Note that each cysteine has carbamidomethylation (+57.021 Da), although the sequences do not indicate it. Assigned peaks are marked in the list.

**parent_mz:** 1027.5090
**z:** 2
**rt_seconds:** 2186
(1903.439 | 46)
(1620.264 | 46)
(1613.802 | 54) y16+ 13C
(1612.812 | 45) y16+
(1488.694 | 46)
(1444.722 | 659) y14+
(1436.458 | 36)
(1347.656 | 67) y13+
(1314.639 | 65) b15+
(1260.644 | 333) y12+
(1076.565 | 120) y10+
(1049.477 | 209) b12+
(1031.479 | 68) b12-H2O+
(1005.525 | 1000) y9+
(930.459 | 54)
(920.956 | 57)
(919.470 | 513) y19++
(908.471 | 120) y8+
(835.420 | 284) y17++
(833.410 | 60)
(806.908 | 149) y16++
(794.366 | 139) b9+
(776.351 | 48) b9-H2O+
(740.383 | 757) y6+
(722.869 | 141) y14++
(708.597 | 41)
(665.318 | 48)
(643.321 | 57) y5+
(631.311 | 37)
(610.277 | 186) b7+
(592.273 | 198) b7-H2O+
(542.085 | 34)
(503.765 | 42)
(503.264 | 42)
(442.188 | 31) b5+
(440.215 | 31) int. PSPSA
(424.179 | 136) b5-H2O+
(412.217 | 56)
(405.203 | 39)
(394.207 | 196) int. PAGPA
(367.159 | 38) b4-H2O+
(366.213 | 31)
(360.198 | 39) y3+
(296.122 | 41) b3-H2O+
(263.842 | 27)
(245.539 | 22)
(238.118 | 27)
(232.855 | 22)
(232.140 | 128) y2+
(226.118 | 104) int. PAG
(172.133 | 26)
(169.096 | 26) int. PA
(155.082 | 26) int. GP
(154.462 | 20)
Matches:
1) ESPAGPAPSPSAPPAPPWQGR [secure]
PTMs: none | Chemical formula: C92H136N26O28 | Precursor mass error: +0.8 ppm | Matched intensity: 87% | Organism: Homo sapiens | Precursor neutral mass: 2053.003 Da | Stretches of unproven order: E1-S2, P3-A4, P6-A7, P10-S11, P14-A15, P17-W18, G20-R21

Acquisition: Derived from Homo sapiens. Fragmentation: HCD.